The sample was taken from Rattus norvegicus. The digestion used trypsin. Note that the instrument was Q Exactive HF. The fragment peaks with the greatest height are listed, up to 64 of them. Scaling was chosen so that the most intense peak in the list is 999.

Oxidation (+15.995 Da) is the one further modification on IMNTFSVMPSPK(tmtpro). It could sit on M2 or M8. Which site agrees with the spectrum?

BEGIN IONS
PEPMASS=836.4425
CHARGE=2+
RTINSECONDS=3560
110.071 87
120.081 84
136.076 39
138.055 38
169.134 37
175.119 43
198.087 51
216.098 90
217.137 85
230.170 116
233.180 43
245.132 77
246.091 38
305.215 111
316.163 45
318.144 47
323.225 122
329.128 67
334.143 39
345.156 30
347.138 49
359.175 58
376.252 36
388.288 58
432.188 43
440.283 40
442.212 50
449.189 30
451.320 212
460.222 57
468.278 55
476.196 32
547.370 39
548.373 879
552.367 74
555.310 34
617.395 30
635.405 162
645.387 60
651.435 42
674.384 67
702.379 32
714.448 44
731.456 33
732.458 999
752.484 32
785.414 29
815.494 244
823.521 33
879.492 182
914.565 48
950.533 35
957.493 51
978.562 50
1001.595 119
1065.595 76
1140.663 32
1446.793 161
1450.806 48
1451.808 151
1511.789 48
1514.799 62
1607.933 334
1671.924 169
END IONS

M8 accounts for b2 at 245.132, y5 at 879.492 and y7 at 1065.595, which M2 cannot do. The peptide is IMNTFSVM(ox)PSPK(tmtpro), with the modification on M8.

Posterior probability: 99%
Interpreted peaks: y1 at 451.320, y2 at 548.373, y3 at 635.405, y4 at 732.458, y5 at 879.492, y6 at 978.562, y7 at 1065.595, b2 at 245.132, b3 at 359.175, b4 at 460.222, y3-H2O at 617.395, y4-H2O at 714.448, y5-CH4SO at 815.494, y6-CH4SO at 914.565, y7-CH4SO at 1001.595, b4-H2O at 442.212, a2 at 217.137, internal NT-H2O at 198.087, internal NT at 216.098, internal MN at 246.091, internal MNT-H2O at 329.128, internal SVM(ox) at 334.143, internal MNT at 347.138, Imm-F at 120.081, intact tag at 305.215